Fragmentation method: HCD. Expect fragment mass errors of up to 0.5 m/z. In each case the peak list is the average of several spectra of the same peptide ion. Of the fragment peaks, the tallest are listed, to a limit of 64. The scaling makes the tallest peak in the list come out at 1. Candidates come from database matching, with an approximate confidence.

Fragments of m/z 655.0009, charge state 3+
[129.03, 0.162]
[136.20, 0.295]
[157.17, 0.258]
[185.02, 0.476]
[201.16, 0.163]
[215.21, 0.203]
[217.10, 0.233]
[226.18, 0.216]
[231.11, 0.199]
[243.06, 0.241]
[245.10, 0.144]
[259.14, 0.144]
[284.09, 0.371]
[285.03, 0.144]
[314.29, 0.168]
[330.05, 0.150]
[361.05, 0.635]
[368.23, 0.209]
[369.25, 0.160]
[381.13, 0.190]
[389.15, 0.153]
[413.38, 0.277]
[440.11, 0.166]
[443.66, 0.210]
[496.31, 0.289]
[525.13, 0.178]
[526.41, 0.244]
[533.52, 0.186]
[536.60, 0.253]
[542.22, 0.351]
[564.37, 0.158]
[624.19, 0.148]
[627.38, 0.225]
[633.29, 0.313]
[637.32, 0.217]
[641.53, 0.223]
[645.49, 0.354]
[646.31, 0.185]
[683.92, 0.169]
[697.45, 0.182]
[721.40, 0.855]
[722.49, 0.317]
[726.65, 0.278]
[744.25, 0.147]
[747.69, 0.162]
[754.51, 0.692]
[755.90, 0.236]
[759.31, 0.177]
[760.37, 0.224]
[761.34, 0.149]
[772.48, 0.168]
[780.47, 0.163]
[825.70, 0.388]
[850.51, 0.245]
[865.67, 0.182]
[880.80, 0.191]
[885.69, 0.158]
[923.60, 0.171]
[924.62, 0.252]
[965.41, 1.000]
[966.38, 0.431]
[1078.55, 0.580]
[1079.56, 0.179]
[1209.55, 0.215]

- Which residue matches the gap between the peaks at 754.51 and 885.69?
  For a gap of 131.18, the match is methionine (M), with residue mass 131.04.

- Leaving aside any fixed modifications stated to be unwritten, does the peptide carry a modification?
  No modification to report.

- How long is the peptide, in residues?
  It has 16 residues.

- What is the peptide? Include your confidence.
  LAVIEEVMLDEPQYWK 99%

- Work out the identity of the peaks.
  y3 +YWK: 496.31
y4 +Q: 624.19
y5 +P: 721.40
y6 +E: 850.51
y7 +D: 965.41
y8 +L: 1078.55
y9 +M: 1209.55
b2 +LA: 185.02
b3 +V: 284.09
b5 +IE: 526.41
b7 +EV: 754.51
b8 +M: 885.69
b8++: 443.66
b6-H2O: 637.32
a2: 157.17
a6: 627.38
immonium Y: 136.20
y5 isotope: 722.49
y7 isotope: 966.38
y8 isotope: 1079.56